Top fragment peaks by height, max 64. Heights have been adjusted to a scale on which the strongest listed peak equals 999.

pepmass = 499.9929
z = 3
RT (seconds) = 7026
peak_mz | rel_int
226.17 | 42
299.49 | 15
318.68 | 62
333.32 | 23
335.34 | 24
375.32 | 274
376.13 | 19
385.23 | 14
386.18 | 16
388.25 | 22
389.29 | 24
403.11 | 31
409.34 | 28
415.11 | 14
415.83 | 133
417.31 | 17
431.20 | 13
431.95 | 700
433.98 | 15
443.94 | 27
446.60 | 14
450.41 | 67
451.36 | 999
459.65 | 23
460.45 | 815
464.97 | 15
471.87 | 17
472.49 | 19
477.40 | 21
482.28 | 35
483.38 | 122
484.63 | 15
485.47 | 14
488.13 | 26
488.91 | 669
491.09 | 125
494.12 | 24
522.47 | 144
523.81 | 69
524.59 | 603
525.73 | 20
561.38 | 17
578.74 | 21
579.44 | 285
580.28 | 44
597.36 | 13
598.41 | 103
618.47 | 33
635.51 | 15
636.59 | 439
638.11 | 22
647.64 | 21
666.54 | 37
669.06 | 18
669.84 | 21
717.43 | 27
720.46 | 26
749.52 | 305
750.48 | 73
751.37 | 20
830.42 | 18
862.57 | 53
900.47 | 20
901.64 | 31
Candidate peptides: {"[TMTpro]-FLAILGGAK[TMTpro]": "very high, 99%"}
Modified residues: a TMTpro tag on the N-terminus and a TMTpro tag on K9; Formula: C59[13C]14H122N12[15N]4O16; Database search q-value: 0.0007
Matched peaks: 451.36 (y1), 226.17 (y1^2+), 522.47 (y2), 579.44 (y3), 460.45 (b6^2+), 488.91 (b7^2+), 524.59 (b8^2+), 618.47 (b3-18), 901.64 (b6-18), 375.32 (y5^2+ or b4^2+), 431.95 (y6^2+ or b5^2+), 636.59 (y4 or b3), 749.52 (y5 or b4), 580.28 (y3 M+1)

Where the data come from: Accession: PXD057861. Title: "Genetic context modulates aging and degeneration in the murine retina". The sample analysed here came from Mus musculus. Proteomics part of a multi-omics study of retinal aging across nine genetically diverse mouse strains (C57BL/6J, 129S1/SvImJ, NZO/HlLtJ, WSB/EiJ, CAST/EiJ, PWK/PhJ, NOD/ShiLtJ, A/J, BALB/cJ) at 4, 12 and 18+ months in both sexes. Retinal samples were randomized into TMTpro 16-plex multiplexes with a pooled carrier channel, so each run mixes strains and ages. Sample conditions: material: retina; mixed conditions: nine mouse strains at 4, 12 and 18 months, both sexes, plus pooled carrier channel. Protein cleavage by trypsin. Fragment spectra were generated by CID and measured on Orbitrap Eclipse. Fragment tolerance: 0.5 m/z.